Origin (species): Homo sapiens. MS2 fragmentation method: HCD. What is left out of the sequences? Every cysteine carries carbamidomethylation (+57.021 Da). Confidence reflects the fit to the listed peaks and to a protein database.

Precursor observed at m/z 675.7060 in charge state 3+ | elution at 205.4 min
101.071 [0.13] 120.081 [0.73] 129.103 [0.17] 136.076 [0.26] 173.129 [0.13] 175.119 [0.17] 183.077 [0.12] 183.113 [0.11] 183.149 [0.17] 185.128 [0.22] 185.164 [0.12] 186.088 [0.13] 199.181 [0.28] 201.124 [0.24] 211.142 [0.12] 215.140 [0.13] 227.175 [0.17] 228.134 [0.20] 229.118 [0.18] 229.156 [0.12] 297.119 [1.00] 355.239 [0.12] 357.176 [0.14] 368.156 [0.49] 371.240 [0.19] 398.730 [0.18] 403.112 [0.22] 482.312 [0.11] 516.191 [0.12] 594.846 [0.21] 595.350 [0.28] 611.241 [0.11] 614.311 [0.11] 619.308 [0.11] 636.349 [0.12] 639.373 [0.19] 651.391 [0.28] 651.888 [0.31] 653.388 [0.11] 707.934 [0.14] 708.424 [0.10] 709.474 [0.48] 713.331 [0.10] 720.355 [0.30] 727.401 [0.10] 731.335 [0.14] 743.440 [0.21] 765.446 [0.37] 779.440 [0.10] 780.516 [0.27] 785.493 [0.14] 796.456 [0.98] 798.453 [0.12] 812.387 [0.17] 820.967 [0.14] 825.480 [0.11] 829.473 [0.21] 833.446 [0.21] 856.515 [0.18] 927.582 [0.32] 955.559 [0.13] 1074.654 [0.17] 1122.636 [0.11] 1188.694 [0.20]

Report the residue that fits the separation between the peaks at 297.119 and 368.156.
The difference is 71.037, which corresponds to alanine (A), residue mass 71.037.

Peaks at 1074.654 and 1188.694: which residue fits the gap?
Gap: 114.040 | Match: asparagine (N) | Residue mass: 114.043

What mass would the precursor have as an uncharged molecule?
That works out to 2024.096 Da: (m/z − 1.00728) × 3.

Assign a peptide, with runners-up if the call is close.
{"(pyro)-QANAQDIINFFAPLKPVR": 0.99}

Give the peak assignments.
297.12: b3
120.08: immonium F
368.16: b4
709.47: y6
765.45: y13^2
927.58: y8
651.89: y11^2 M+1
651.39: y11^2
199.18: int. II-28
595.35: y10^2 M+1
780.52: y7
201.12: int. DI-28
594.85: y10^2
829.47: y14^2
228.13: int. IN
1188.69: y10
371.24: y3
229.12: int. DI
175.12: y1
183.15: int. PL-28
227.18: int. II
1074.65: y9
820.97: y14-17^2
707.93: y12^2
357.18: int. QDI
101.07: immonium Q
186.09: int. AN
183.08: b2
355.24: y6^2
211.14: int. PL
482.31: y4-17
611.24: b6

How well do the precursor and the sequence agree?
The theoretical m/z is 675.7021, which gives an error of +5.8 ppm.